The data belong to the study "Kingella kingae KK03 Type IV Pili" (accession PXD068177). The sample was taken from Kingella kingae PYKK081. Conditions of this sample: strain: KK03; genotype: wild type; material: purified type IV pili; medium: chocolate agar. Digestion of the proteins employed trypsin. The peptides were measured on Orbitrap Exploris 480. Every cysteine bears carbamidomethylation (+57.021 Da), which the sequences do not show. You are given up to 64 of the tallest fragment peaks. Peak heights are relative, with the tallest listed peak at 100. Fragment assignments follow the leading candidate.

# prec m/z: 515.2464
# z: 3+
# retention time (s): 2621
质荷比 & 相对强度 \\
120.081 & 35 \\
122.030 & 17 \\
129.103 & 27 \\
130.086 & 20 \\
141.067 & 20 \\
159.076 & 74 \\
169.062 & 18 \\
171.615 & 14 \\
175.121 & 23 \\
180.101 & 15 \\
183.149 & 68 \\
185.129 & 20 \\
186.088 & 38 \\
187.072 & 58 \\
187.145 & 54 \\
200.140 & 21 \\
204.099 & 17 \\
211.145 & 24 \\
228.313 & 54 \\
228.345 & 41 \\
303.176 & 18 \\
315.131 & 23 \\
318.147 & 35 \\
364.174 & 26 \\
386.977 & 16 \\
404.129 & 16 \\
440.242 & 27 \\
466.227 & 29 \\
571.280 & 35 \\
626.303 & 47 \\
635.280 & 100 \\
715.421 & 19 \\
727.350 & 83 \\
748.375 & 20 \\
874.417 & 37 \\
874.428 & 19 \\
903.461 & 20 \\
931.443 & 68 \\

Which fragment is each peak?
y(1) +R (175.121), y(3) +GA (303.176), y(4) +H (440.242), y(6) +GE (626.303), y(7) +T (727.350), y(7)^2 (364.174), y(8) +F (874.417), y(9) +G (931.443), y(9)^2 (466.227), b(2) +DA (187.072), b(3) +Q (315.131), y(11)-NH3^2 (571.280), b(2)-H2O (169.062), a(2) (159.076), int AN (186.088), F immonium (120.081)

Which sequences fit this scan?
- DAQANLGFTGEHGAR	secure, 99%

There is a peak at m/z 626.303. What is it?
The peak at m/z 626.303 comes from y(6), that is, the last 6 residues (GEHGAR), charge 1+.

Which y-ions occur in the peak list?
y1, y3, y4, y6, y7, y8 and y9.